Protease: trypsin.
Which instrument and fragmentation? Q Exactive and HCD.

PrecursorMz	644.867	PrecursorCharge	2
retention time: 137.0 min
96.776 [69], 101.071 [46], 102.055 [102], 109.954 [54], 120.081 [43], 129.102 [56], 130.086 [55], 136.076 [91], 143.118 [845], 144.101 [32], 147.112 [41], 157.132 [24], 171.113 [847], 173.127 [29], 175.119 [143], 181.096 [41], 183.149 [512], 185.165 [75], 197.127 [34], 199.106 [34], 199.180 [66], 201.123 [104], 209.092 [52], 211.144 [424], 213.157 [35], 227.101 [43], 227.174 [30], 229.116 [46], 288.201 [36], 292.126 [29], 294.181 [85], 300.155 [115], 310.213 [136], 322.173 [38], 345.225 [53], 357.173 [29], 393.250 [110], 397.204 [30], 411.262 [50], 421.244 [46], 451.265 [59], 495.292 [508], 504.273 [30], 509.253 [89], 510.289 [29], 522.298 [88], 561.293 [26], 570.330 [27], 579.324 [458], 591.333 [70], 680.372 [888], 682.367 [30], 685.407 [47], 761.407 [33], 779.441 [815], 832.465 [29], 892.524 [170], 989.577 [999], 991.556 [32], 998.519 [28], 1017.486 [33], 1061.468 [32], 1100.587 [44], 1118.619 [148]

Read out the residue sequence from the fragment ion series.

The precursor sits at m/z 644.867 with charge 2+, so the neutral mass is 1287.719 Da.

y series, C-terminal end first, starting from the mass of water plus a proton (19.018):
y1 175.119: +156.101 = R
y2 288.201: +113.082 = L/I
y3 451.265: +163.064 = Y
y4 522.298: +71.033 = A
y5 579.324: +57.026 = G
y6 680.372: +101.048 = T
y7 779.441: +99.069 = V
y8 892.524: +113.083 = L/I
y9 989.577: +97.053 = P
y10 1118.619: +129.042 = E
Last y ion to MH+: 170.11 = a mass that would fit A + V, or G + L/I

For the b series, read from the N-terminus and start from a proton (1.007):
b2 171.113: +170.106 = a mass that would fit A + V, or G + L/I
b3 300.155: +129.042 = E
b4 397.204: +97.049 = P
b5 510.289: +113.085 = L/I

Putting the steps together: (170.106 Da)EPLVTGAYLR. This is not a full sequence. Mass does not tell L from I, so L stands for either.

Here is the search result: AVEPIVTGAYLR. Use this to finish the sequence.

- AV: calculated 170.106, observed 170.106
The peptide's calculated mass is 1287.719 Da.

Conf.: almost certain, 99%
Annotation: 175.119 [y(1)] | 288.201 [y(2)] | 451.265 [y(3)] | 522.298 [y(4)] | 579.324 [y(5)] | 680.372 [y(6)] | 779.441 [y(7)] | 892.524 [y(8)] | 989.577 [y(9)] | 495.292 [y(9)(2+)] | 1118.619 [y(10)] | 171.113 [b(2)] | 300.155 [b(3)] | 397.204 [b(4)] | 510.289 [b(5)] | 143.118 [a(2)] | 173.127 [int(VT-CO)] | 183.149 [int(PI-CO)] | 185.165 [int(IV-CO)] | 199.106 [int(EP-CO)] | 201.123 [int(VT)] | 209.092 [int(EP-H2O)] | 211.144 [int(PI)] | 213.157 [int(IV)] | 227.101 [int(EP)] | 229.116 [int(VE)] | 292.126 [int(GAY)] | 310.213 [int(PIV)] | 411.262 [int(PIVT)] | 102.055 [imm(E)] | 136.076 [imm(Y)]